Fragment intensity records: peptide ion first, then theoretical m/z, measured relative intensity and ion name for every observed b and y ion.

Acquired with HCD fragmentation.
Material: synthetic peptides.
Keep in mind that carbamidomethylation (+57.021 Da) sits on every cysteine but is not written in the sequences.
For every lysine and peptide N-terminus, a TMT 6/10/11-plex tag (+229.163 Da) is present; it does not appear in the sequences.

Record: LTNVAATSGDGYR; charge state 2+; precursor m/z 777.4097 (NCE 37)
175.1190 25 y1
338.1823 2 y2
343.2543 24 b1
378.1696 6 y7^2
395.2037 100 y3
444.3019 12 b2
510.2307 2 y4
558.3448 27 b3
567.2521 3 y5
654.2842 3 y6
657.4133 22 b4
728.4504 22 b5
799.4875 16 b6
826.3690 7 y8
897.4061 16 y9
900.5352 7 b7
987.5672 2 b8
996.4745 7 y10
1044.5887 1 b9
1110.5175 8 y11
1159.6156 15 b10
1211.5651 21 y12
1216.6371 4 b11

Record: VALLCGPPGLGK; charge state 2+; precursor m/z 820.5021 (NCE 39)
329.2386 65 b1
376.2757 21 y1
399.2578 10 y6^2
400.2757 100 b2
433.2972 41 y2
513.3598 86 b3
546.3813 9 y3
603.4027 10 y4
626.4438 36 b4
700.4555 26 y5
786.4745 18 b5
797.5082 40 y6
843.4960 19 b6
854.5297 29 y7
940.5488 1 b7
1014.5604 20 y8
1094.6229 3 b9
1127.6444 10 y9
1207.7070 2 b10
1240.7285 4 y10
1311.7656 7 y11

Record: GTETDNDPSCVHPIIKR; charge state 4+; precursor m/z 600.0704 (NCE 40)
175.1190 61 y1
287.1917 9 b1
388.2393 36 b2
428.3025 70 y5^2
479.2850 6 y10^3
496.8320 64 y6^2
517.2819 79 b3
546.3661 18 y7^2
618.3297 30 b4
626.3815 48 y8^2
645.4609 6 y3
669.8975 73 y9^2
718.4239 79 y10^2
733.3566 88 b5
758.5450 3 y4
847.3995 21 b6
855.5977 100 y5
962.4265 45 b7
992.6567 18 y6

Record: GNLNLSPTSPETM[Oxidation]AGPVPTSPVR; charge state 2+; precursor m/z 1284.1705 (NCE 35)
175.1190 14 y1
287.1917 7 b1
371.2401 13 y3
401.2346 28 b2
458.2722 13 y4
514.3187 30 b3
628.3616 88 b4
656.3726 41 y6
741.4457 86 b5
828.4777 100 b6
852.4938 9 y8
909.5153 16 y9
980.5524 15 y10
1026.5781 14 b8
1113.6101 23 b9
1228.6354 5 y12
1339.7056 9 b11
1440.7532 4 b12
1454.7308 11 y14
1739.8633 14 y17
1826.8953 7 y18

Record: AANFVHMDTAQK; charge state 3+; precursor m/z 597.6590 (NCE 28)
376.2757 22 y1
435.2452 100 b6^2
486.2874 8 b3
500.7654 20 b7^2
504.3343 35 y2
530.2764 42 y7^2
558.2789 56 b8^2
575.3714 30 y3
608.8027 18 b9^2
633.3558 37 b4
644.3213 11 b10^2
676.4191 33 y4
708.3506 12 b11^2
732.4242 73 b5
791.4460 54 y5
869.4831 4 b6
922.4865 43 y6
1059.5454 11 y7

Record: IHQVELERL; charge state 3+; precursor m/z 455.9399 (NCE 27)
132.1019 2 y1
240.6602 12 b2^2
288.2030 6 y2
304.6895 100 b3^2
343.2543 17 b1
354.2237 23 b4^2
379.7240 2 y6^2
417.2456 14 y3
418.7450 18 b5^2
443.7533 3 y7^2
475.2870 2 b6^2
480.3132 72 b2
512.2827 2 y8^2
530.3297 31 y4
608.3718 12 b3
659.3723 66 y5
707.4402 1 b4
758.4407 35 y6
886.4993 6 y7